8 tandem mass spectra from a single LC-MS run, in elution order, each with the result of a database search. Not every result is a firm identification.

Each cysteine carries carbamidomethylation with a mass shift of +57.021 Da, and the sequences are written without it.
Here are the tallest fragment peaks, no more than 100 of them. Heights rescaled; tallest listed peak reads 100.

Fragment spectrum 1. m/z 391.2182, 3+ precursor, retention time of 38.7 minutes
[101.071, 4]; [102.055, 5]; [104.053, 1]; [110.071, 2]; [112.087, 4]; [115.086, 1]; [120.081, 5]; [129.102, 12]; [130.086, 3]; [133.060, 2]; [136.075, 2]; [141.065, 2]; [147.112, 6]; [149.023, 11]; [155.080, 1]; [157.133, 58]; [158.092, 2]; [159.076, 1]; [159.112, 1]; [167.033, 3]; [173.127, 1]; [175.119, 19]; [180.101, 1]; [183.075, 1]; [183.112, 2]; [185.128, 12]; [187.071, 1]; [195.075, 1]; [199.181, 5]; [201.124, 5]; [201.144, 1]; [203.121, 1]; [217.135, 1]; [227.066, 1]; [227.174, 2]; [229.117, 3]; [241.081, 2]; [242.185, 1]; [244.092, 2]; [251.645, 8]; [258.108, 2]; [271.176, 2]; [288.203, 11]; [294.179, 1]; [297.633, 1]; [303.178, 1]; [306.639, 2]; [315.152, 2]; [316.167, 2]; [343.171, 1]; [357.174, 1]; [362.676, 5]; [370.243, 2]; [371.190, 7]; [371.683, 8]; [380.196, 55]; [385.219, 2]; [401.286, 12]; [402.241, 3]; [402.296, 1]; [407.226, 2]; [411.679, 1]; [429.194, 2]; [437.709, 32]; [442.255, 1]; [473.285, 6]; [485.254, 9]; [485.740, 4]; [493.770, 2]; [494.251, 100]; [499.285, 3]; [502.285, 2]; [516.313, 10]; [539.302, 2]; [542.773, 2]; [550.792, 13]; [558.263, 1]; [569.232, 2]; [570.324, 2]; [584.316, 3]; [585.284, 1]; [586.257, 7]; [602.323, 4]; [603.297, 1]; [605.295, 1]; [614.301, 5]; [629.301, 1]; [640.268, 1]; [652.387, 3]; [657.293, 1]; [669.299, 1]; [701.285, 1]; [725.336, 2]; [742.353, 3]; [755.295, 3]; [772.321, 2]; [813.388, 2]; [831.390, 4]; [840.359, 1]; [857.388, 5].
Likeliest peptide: KLQEAEANLR
Assignment confidence: probable
Could also be: none close
Backbone bonds with an ion: 8 of 9
Organism: Mus musculus
Residues the ladder does not order: K1-L2
Fragment ions: y1 175.119, y2 288.203, y3 402.241, y4 473.285, y5 602.323, b2 242.185, b3 370.243, b4 499.285, b5 570.324, y1-NH3 158.092, y2-NH3 271.176, y5-H2O 584.316, precursor-H2O+++ 385.219, imm. Q 101.071, imm. E 102.055, imm. R-NH3 112.087

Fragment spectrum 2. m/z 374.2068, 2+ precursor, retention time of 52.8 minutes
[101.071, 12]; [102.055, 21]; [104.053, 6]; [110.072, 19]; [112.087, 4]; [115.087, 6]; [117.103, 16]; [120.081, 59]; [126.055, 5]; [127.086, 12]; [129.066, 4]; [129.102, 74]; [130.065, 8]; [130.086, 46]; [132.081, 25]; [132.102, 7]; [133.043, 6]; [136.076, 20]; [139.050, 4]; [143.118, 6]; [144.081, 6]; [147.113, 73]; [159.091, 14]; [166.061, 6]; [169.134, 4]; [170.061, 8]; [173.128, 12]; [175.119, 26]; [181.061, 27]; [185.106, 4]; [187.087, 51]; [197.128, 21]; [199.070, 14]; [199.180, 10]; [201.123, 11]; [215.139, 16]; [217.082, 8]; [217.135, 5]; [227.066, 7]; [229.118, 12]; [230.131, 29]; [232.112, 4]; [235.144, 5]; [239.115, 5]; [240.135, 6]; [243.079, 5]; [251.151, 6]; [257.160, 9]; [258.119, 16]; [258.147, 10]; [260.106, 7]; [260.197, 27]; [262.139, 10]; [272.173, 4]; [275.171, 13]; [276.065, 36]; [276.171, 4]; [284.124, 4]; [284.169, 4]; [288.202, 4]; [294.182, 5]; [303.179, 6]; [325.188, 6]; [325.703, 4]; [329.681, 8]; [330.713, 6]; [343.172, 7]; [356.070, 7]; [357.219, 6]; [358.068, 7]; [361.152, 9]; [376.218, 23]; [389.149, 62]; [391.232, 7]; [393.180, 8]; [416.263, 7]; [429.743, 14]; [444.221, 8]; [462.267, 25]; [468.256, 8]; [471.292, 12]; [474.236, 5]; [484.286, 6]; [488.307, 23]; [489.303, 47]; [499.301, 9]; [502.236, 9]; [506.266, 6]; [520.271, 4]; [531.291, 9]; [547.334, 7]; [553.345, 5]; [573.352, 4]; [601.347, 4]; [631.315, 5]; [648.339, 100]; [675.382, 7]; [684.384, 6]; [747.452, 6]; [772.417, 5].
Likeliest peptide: EAMGVLK
Assignment confidence: possible
Could also be: none close
Fragment ions: y1 147.113, y2 260.197, y5 547.334, b4 389.149, y1-H2O 129.102, y1-NH3 130.086, y6-NH3 601.347, a1 102.055, a4 361.152, imm. M 104.053

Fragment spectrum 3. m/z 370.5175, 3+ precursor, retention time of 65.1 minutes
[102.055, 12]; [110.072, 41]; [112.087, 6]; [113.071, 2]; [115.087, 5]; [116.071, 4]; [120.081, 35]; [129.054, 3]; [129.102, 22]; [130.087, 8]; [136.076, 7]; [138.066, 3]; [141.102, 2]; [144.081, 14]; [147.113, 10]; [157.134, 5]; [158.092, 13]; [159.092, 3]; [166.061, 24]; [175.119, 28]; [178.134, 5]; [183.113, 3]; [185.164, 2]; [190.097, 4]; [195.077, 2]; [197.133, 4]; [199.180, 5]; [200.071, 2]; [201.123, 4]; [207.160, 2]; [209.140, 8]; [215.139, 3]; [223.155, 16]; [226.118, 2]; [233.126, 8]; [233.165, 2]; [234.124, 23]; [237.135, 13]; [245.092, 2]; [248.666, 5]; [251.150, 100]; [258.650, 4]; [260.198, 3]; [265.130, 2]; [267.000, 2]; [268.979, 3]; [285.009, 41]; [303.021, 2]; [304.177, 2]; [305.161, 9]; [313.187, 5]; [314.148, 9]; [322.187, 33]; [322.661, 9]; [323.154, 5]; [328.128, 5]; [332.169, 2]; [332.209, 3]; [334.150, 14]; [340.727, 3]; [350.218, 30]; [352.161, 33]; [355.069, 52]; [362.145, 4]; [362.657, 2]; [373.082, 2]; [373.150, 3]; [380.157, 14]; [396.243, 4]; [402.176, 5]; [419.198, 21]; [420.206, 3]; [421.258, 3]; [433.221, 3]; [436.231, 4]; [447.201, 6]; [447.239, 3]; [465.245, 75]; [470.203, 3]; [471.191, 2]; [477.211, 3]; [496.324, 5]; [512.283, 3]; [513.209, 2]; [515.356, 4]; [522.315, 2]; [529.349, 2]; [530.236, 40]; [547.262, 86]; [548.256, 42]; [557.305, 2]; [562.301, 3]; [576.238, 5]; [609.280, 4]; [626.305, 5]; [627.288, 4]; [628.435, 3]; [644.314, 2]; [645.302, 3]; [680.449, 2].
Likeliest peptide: none found

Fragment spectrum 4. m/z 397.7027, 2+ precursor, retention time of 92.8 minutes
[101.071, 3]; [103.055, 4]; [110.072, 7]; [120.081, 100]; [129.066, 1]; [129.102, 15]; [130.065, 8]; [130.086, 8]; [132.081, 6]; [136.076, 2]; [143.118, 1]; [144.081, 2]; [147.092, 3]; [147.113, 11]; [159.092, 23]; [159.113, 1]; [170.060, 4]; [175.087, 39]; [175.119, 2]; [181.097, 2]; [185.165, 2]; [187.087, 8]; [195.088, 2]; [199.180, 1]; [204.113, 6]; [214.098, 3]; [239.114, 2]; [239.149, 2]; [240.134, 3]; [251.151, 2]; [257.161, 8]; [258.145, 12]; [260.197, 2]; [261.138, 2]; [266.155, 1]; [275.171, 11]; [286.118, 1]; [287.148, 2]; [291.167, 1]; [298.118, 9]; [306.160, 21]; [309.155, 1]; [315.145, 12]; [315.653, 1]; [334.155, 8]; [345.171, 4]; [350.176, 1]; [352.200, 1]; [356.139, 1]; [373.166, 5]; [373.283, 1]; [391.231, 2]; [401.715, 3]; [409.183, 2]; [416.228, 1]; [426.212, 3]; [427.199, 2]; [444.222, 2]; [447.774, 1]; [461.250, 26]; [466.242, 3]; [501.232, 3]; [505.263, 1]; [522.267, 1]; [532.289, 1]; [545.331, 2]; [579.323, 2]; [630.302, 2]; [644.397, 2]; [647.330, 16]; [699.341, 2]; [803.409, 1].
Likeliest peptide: unidentified

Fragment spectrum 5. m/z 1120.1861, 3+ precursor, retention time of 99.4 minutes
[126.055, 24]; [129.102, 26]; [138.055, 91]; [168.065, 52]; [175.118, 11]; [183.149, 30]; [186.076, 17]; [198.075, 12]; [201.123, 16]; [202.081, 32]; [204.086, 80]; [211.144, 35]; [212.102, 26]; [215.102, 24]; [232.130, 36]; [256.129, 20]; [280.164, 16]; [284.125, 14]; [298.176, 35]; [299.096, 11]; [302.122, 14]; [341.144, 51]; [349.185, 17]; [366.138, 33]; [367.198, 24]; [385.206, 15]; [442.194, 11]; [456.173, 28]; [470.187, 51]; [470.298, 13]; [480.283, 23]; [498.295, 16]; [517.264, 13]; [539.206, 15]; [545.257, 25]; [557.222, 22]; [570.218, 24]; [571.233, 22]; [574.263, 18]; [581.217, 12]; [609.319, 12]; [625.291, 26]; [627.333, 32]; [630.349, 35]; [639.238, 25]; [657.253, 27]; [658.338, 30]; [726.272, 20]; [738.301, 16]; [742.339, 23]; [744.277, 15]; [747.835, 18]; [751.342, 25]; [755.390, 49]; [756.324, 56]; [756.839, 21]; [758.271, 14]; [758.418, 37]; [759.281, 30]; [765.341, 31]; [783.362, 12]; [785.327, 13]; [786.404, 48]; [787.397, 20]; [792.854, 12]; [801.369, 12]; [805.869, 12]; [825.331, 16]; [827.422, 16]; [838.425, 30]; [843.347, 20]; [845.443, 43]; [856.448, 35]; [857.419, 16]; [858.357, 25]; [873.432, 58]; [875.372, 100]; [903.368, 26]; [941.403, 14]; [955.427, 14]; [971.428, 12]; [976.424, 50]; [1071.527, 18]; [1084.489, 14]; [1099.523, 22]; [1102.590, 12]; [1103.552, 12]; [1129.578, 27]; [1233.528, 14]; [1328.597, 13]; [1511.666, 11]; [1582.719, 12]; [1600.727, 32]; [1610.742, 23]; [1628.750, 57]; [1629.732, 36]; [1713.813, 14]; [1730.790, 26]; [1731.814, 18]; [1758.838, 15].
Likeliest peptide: no reliable match

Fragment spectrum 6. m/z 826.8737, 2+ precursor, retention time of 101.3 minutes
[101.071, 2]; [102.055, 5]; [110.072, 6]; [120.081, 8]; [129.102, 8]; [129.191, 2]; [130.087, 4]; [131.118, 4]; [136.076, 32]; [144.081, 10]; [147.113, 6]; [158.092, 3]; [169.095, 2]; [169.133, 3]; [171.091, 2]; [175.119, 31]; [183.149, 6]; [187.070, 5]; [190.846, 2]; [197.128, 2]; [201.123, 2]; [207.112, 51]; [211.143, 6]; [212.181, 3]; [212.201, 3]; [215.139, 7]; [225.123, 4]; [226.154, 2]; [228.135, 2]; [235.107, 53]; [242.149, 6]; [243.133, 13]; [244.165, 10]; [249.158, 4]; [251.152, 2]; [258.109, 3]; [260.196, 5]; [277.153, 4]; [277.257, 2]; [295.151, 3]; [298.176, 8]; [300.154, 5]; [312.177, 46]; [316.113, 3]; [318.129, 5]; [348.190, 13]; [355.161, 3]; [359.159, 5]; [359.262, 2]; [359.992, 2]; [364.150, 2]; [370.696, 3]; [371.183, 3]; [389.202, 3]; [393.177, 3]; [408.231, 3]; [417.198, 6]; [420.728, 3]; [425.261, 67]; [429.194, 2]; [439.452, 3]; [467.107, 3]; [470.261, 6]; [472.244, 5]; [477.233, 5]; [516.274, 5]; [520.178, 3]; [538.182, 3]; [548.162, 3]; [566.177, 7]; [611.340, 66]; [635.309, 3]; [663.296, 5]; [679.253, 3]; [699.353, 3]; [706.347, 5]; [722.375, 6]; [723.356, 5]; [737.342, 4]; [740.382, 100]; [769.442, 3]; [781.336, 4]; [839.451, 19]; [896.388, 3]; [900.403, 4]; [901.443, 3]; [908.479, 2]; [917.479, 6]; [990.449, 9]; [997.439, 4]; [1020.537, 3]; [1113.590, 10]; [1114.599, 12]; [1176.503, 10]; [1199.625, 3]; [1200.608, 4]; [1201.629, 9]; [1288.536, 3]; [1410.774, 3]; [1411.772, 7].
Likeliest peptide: none found

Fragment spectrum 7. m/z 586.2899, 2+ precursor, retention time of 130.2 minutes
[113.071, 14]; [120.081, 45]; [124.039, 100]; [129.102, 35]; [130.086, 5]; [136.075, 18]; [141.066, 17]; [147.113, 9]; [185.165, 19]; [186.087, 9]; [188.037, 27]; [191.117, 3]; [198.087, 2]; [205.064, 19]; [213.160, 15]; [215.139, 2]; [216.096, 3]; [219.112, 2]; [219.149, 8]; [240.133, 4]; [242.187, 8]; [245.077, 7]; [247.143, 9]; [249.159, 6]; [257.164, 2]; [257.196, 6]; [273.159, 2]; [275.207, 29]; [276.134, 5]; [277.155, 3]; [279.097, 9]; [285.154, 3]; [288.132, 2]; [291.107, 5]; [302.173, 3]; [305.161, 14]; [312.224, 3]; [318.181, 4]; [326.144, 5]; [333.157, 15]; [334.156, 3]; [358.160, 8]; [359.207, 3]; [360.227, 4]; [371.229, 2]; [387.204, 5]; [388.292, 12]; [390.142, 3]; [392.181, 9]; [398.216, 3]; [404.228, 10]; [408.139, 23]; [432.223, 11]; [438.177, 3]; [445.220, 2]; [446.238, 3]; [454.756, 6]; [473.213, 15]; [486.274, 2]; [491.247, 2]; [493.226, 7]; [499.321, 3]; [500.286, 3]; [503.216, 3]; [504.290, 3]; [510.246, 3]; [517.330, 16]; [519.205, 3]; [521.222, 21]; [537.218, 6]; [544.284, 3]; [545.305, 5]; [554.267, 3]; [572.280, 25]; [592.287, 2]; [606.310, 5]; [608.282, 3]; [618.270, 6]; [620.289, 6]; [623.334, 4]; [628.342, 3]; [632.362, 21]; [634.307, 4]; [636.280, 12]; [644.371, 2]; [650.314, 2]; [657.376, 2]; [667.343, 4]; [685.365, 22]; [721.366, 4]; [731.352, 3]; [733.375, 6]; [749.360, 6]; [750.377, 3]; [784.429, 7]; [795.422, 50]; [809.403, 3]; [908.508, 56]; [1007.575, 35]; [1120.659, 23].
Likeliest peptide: no confident match
A peptide near this m/z would explain some peaks: GM[Oxidation]GGAFVLVLYDEIKK (3+), giving y1 147.113, b2 205.064, y2 275.207, y3 388.292, b5 390.142, y5 632.362, b7 636.280, b8 749.360, y6 795.422, y7 908.508, y8 1007.575, y9 1120.659

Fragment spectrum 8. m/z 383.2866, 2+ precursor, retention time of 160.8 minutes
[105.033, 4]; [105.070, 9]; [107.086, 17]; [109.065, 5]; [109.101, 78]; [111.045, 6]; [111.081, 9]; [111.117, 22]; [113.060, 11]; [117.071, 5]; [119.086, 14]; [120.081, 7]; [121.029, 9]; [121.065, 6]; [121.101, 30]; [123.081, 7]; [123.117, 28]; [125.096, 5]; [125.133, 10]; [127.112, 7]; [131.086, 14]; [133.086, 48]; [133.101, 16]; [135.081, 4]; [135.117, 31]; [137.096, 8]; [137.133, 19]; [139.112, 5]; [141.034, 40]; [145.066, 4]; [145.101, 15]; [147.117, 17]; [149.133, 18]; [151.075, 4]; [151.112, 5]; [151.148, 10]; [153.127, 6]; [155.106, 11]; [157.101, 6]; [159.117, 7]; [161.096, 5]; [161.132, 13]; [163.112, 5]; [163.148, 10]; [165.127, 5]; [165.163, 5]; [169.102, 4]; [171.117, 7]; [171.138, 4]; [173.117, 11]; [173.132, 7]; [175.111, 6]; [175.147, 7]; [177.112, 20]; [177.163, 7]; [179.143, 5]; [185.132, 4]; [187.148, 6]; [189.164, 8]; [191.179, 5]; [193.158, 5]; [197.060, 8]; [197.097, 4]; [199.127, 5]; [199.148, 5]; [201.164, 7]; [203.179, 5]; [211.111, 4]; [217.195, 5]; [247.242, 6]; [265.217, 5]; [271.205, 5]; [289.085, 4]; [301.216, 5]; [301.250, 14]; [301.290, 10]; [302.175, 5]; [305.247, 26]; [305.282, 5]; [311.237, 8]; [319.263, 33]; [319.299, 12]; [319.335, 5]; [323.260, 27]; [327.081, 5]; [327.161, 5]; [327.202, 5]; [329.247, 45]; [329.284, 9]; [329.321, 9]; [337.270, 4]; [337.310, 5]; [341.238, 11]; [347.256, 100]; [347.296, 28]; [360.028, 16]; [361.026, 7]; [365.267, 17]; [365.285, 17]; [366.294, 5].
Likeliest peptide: none found

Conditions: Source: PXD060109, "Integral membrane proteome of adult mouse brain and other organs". This sample is of Mus musculus origin. Conditions of this sample: genotype: wild type; material: spleen; extract: integral membrane fraction (carbonate-extracted); time: adult. Digestion enzyme: trypsin.